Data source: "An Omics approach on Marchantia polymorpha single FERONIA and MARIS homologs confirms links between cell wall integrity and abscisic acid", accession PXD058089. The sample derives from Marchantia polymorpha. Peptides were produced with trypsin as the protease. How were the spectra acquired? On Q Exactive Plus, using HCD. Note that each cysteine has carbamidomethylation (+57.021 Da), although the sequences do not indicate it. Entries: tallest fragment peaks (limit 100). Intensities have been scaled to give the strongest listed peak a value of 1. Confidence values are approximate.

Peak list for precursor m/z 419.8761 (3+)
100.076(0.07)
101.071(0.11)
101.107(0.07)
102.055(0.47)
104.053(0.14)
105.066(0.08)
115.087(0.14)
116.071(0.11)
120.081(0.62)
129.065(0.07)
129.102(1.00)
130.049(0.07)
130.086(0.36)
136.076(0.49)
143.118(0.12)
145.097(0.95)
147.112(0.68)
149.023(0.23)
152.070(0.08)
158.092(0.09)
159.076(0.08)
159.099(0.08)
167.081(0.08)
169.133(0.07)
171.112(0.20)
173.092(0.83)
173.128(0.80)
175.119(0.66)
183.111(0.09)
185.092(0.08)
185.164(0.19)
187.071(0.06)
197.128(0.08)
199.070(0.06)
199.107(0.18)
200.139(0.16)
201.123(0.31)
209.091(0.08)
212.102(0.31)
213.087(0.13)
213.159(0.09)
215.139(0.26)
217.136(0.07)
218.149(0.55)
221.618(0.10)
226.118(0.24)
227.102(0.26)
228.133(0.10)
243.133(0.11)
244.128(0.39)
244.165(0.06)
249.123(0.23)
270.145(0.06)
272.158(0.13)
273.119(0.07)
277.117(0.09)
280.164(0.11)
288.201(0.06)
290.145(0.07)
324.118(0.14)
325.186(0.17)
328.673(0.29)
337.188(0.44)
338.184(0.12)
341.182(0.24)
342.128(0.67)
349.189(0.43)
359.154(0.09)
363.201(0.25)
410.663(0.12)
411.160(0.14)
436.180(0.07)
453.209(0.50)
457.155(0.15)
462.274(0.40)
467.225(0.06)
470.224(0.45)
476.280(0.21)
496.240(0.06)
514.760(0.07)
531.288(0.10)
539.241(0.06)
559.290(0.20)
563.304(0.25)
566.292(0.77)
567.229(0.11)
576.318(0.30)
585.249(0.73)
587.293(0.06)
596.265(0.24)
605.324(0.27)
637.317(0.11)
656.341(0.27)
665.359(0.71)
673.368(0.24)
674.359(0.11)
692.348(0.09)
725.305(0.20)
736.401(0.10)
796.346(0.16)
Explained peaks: a(1) at 101.107, E immonium at 102.055, M immonium at 104.053, y(1)-H2O at 129.102, y(1)-NH3 at 130.086, y(1) at 147.112, y(2)-H2O at 200.139, y(2)-NH3 at 201.123, y(2) at 218.149, b(2)-H2O at 226.118, b(2)-NH3 at 227.102, b(2) at 244.128, internal DPE-H2O at 324.118, internal PNL at 325.186, y(6)-NH3^2+ at 328.673, y(6)^2+ at 337.188, b(3) at 341.182, internal DPE at 342.128, y(3) at 349.189, internal DPED at 457.155, y(4) at 462.274, b(4) at 470.224, y(5)-NH3 at 559.290, y(5) at 576.318, b(5) at 585.249, y(6)-NH3 at 656.341, y(6) at 673.368, b(7) at 796.346
Proposed sequence: KDPEDPNLMAK
ID confidence: 99%
Modified residues: none
Molecular formula: C53H88N14O19S
Calculated monoisotopic mass: 1256.6071 Da
Mass error: -0.5 ppm
Source protein: Glutamate decarboxylase (Mp_5g24130, A0AAF6BLQ4)
Protein positions: 190-200
Precursor neutral mass: 1256.606 Da